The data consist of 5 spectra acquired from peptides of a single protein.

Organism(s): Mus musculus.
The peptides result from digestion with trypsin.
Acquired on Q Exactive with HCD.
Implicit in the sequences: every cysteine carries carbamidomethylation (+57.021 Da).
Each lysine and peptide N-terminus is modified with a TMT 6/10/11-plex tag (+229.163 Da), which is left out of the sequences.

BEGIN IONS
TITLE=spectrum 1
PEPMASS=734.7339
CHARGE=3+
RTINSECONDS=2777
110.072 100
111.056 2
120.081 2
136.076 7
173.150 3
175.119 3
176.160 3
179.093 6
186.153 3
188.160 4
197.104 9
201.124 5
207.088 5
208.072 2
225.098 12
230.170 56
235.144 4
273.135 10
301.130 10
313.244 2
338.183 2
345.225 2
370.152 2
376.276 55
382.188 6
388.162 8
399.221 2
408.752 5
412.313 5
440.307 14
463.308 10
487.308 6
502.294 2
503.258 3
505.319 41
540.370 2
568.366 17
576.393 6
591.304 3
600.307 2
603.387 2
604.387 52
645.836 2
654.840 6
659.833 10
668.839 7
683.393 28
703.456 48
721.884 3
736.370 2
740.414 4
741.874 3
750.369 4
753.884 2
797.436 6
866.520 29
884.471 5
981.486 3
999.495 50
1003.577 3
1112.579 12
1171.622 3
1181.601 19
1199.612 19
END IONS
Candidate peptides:
  PLQDGGSDISHYVVEK 0.99
Peaks accounted for: H immonium (110.07) | Y immonium (136.08) | internal-SH-CO (197.10) | internal-IS (201.12) | internal-SH-H2O (207.09) | internal-SH (225.10) | cleaved tag (230.17) | internal-HY-CO (273.14) | internal-HY (301.13) | internal-ISH (338.18) | internal-SHY-H2O (370.15) | y1 (376.28) | internal-SHY (388.16) | a2 (412.31) | b2 (440.31) | y2-H2O (487.31) | y6++ (502.29) | y2 (505.32) | a3 (540.37) | b3 (568.37) | y3 (604.39) | b11-H2O++ (659.83) | b11++ (668.84) | b4 (683.39) | y4 (703.46) | b5 (740.41) | b12++ (750.37) | b6 (797.44) | y5 (866.52) | b7 (884.47) | b8-H2O (981.49) | b8 (999.50) | y6 (1003.58) | b9 (1112.58) | a10 (1171.62) | b10-H2O (1181.60) | b10 (1199.61)

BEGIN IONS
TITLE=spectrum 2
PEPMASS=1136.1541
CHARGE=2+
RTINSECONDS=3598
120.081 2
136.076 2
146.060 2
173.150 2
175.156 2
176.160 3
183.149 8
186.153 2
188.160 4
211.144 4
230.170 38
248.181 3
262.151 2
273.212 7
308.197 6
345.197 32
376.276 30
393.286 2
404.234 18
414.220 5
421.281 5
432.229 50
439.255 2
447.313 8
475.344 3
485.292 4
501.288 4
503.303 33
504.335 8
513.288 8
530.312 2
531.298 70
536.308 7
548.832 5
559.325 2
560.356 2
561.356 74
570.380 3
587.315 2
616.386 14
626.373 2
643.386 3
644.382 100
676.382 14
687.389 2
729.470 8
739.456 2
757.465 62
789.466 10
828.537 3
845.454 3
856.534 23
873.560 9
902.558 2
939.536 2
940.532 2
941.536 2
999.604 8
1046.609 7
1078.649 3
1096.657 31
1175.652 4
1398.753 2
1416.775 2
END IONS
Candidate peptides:
  DSVLLVW[Trp->Kynurenin]EPPIIDGGAK 0.90
Peaks accounted for: internal-PI-CO (183.15) | internal-PI (211.14) | cleaved tag (230.17) | internal-PPI (308.20) | b1 (345.20) | y1 (376.28) | a2 (404.23) | b2-H2O (414.22) | internal-PPII (421.28) | b2 (432.23) | internal-PIID (439.26) | y2 (447.31) | a3 (503.30) | y3 (504.34) | b3-H2O (513.29) | b3 (531.30) | internal-PPIID (536.31) | y9++ (548.83) | y4 (561.36) | a4 (616.39) | b4-H2O (626.37) | b4 (644.38) | y5 (676.38) | a5 (729.47) | b5-H2O (739.46) | b5 (757.47) | y6 (789.47) | a6 (828.54) | b6 (856.53) | y7 (902.56) | y8 (999.60) | b7 (1046.61) | y9-H2O (1078.65) | y9 (1096.66) | b8 (1175.65) | y11-NH3 (1398.75)

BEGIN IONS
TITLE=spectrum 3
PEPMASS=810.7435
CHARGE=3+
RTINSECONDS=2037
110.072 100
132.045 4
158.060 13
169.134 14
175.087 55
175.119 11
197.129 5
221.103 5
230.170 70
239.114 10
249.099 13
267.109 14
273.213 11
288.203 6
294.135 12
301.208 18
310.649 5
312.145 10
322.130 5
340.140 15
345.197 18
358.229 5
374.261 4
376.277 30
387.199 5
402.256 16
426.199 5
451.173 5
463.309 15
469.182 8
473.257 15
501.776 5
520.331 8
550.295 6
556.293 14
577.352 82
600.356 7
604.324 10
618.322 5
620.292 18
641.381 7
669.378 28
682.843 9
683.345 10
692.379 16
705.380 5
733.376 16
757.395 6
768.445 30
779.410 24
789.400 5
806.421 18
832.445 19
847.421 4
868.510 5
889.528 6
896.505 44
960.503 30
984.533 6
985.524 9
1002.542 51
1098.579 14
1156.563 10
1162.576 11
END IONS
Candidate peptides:
  DQM[Oxidation]LVQW[Oxidation]HEPVNDGGSK 0.90
Peaks accounted for: H immonium (110.07) | internal-PV-CO (169.13) | internal-PV (197.13) | cleaved tag (230.17) | internal-HE-CO (239.11) | internal-HE-H2O (249.10) | internal-HE (267.11) | internal-W[Oxidation]H-CO (312.15) | internal-W[Oxidation]H (340.14) | b1 (345.20) | y1 (376.28) | internal-PVND (426.20) | internal-W[Oxidation]HE-H2O (451.17) | y2 (463.31) | internal-W[Oxidation]HE (469.18) | b2 (473.26) | y8++ (501.78) | y3 (520.33) | b3-CH4SO (556.29) | y4 (577.35) | b3 (620.29) | b4-CH4SO (669.38) | y5 (692.38) | a4 (705.38) | b4 (733.38) | b5-CH4SO (768.45) | y6-NH3 (789.40) | y6 (806.42) | b5 (832.45) | b6-CH4SO (896.51) | b6 (960.50) | y8-H2O (984.53) | y8-NH3 (985.52) | y8 (1002.54) | b7-CH4SO (1098.58) | b7 (1162.58)

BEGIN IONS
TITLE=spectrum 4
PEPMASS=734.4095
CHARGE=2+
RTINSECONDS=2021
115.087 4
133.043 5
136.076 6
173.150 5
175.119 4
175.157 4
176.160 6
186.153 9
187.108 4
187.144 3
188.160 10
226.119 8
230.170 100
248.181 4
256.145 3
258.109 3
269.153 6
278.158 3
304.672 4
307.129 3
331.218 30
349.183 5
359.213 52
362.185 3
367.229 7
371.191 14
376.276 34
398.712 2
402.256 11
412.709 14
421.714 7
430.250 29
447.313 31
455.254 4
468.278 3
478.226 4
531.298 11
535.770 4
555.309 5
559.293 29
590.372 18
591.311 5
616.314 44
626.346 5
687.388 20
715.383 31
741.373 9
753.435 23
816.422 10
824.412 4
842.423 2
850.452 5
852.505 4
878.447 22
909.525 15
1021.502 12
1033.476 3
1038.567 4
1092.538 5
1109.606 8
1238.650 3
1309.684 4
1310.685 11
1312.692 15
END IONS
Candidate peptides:
  EAEGVYE[Methyl]AK 0.90
Peaks accounted for: Y immonium (136.08) | cleaved tag (230.17) | internal-AEG (258.11) | internal-YE[Methyl] (307.13) | a1 (331.22) | b1 (359.21) | y1 (376.28) | a2 (402.26) | b2 (430.25) | y2 (447.31) | a3 (531.30) | y8++ (555.31) | b3 (559.29) | y3 (590.37) | b4 (616.31) | a5 (687.39) | b5 (715.38) | y4 (753.44) | a6 (850.45) | y5 (852.51) | b6 (878.45) | y6 (909.53) | b7 (1021.50) | y7 (1038.57) | b8 (1092.54) | y8 (1109.61)

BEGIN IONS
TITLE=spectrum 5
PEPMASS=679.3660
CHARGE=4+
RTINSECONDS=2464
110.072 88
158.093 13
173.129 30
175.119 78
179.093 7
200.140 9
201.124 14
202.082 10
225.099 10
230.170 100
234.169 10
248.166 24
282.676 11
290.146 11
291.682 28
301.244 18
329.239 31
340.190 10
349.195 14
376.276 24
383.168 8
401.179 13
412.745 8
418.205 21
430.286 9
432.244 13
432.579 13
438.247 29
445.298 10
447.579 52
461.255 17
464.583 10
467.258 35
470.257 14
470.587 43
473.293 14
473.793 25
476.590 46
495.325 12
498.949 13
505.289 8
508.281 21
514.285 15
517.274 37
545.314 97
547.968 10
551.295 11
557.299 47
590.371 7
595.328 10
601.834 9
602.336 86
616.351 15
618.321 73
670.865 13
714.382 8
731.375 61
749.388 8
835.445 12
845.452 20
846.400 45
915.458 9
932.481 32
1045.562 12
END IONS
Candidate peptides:
  VTDADN[Deamidated]KHSLELSNLTVQDR 0.99
Peaks accounted for: H immonium (110.07) | y1-NH3 (158.09) | internal-SL-CO (173.13) | y1 (175.12) | internal-SL (201.12) | internal-SN (202.08) | internal-HS (225.10) | cleaved tag (230.17) | y2 (290.15) | a1 (301.24) | b1 (329.24) | y3-NH3 (401.18) | y3 (418.21) | b2 (430.29) | internal-N[Deamidated]K-CO (445.30) | b8+++ (447.58) | internal-N[Deamidated]K (473.29) | b9+++ (476.59) | internal-KH (495.33) | b10+++ (514.29) | y4 (517.27) | b3 (545.31) | b11+++ (557.30) | b7++ (602.34) | b4 (616.35) | y5 (618.32) | b8++ (670.87) | b9++ (714.38) | b5 (731.38) | b11++ (835.45) | y7 (845.45) | b6 (846.40) | y8-NH3 (915.46) | y8 (932.48) | y9 (1045.56)

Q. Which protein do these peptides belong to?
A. Titin (Ttn, A2ASS6).